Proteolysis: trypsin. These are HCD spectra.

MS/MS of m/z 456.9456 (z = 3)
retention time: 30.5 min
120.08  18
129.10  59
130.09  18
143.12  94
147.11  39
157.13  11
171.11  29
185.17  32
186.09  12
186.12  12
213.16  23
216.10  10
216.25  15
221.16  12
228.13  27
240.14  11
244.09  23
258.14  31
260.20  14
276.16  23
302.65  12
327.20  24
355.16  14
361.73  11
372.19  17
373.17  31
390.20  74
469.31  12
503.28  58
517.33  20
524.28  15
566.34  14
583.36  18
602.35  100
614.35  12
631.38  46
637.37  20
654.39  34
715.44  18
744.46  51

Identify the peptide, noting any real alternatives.
1. GKGLLNAIVINEK (99%)

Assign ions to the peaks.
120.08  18 unassigned
129.10  59 y1-H2O
130.09  18 y1-NH3
143.12  94 internal GL-CO
147.11  39 y1
157.13  11 unassigned
171.11  29 internal GL
185.17  32 internal IV-CO
186.09  12 internal NA
186.12  12 b2
213.16  23 internal IV
216.10  10 internal NE-CO
216.25  15 unassigned
221.16  12 unassigned
228.13  27 internal LN
240.14  11 unassigned
244.09  23 internal NE
258.14  31 y2-H2O
260.20  14 unassigned
276.16  23 y2
302.65  12 unassigned
327.20  24 internal VIN
355.16  14 unassigned
361.73  11 unassigned
372.19  17 y3-H2O
373.17  31 y3-NH3
390.20  74 y3
469.31  12 b5
503.28  58 y4
517.33  20 unassigned
524.28  15 unassigned
566.34  14 b6-NH3
583.36  18 b6
602.35  100 y5
614.35  12 unassigned
631.38  46 unassigned
637.37  20 b7-NH3
654.39  34 b7
715.44  18 y6
744.46  51 unassigned

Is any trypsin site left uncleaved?
Yes, 1; the enzyme did not cut after K2.

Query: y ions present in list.
y1, y2, y3, y4, y5 and y6.

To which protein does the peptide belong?
Ornithine aminotransferase (EmuJ_001032200, U6I0U1), residues 345 to 357.

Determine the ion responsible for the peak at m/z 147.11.
m/z 147.11 is labelled y1, which refers to the last residue (K), charge 1+.